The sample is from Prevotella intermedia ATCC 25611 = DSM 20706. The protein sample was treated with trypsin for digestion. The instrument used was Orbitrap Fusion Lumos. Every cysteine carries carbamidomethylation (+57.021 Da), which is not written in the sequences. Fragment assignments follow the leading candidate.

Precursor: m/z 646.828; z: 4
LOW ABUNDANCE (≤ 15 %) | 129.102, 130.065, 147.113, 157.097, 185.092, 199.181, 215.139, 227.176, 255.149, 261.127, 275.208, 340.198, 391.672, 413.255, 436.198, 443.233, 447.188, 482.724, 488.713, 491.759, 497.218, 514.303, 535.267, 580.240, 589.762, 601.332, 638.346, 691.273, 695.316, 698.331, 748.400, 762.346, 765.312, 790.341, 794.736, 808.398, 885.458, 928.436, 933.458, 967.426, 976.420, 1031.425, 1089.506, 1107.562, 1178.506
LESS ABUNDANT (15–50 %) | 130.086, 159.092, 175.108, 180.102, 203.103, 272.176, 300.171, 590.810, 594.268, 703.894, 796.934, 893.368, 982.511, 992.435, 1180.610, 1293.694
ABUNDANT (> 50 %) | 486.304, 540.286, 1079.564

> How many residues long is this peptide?
It contains 22 residues.

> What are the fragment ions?
147.113 y1 +K | 275.208 y2 +K | 486.304 y4 +PN | 601.332 y5 +D | 748.400 y6 +F | 885.458 y7 +H | 443.233 y7^2 | 982.511 y8 +P | 491.759 y8^2 | 1079.564 y9 +P | 540.286 y9^2 | 1180.610 y10 +T | 590.810 y10^2 | 1293.694 y11 +I | 703.894 y12^2 +I | 796.934 y13^2 +W | 794.736 y20^3 | 203.103 b2 +TT | 765.312 b7 | 893.368 b8 +Q | 447.188 b8^2 | 992.435 b9 +V | 1178.506 b10 +W | 589.762 b10^2 | 129.102 y1-H2O | 130.086 y1-NH3 | 638.346 y11-H2O^2 | 185.092 b2-H2O | 928.436 b9-CH4SO | 175.108 a2 | 199.181 int. II-CO | 215.139 int. IT | 227.176 int. II | 272.176 int. WI-CO | 300.171 int. WI | 340.198 int. PNK | 413.255 int. WII | 497.218 int. PHFD | 514.303 int. WIIT | 594.268 int. PPHFD | 159.092 imm W

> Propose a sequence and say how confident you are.
1. TTDGKDM[+15.9949]QVWIITPPHFDPNKK (prob. 99%)

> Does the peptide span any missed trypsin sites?
Missed sites: 2, after K5 and K21.

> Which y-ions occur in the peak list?
y1, y2, y4, y5, y6, y7, y8, y9, y10, y11, y12, y13 and y20.